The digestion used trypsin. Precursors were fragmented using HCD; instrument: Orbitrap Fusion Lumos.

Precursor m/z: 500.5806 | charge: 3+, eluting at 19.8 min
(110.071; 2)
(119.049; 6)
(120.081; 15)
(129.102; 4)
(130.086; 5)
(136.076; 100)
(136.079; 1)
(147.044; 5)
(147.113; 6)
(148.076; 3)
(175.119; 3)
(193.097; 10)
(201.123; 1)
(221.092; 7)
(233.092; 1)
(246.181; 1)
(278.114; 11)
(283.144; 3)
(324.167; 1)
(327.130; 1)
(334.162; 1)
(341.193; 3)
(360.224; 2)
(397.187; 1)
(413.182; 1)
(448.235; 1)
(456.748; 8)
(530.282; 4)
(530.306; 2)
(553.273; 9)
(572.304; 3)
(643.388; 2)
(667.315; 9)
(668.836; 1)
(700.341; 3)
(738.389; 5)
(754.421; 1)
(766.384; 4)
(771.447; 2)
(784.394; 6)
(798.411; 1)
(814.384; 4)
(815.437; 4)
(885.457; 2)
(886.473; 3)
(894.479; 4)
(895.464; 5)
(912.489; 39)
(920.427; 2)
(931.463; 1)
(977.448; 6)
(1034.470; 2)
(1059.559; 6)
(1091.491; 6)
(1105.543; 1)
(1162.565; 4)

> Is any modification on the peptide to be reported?
Negative.

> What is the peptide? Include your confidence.
YGGYFPSRPDNVK, confident

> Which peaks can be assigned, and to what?
120.081 (Imm-F), 129.102 (y1-H2O), 130.086 (y1-NH3), 136.076 (Imm-Y), 147.113 (y1), 193.097 (a2), 221.092 (b2), 246.181 (y2), 278.114 (b3), 327.130 (int. PDN), 341.193 (int. PSR), 360.224 (y3), 448.235 (y8-NH3 2+), 456.748 (y8 2+), 530.282 (y9 2+), 553.273 (int. PSRPD), 572.304 (y5), 667.315 (int. PSRPDN), 668.836 (y12 2+), 798.411 (y7-NH3), 815.437 (y7), 894.479 (y8-H2O), 895.464 (y8-NH3), 912.489 (y8), 1059.559 (y9)

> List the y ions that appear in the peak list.
y1, y2, y3, y5, y7, y8, y9 and y12.

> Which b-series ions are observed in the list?
b2 and b3.

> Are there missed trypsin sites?
There are none.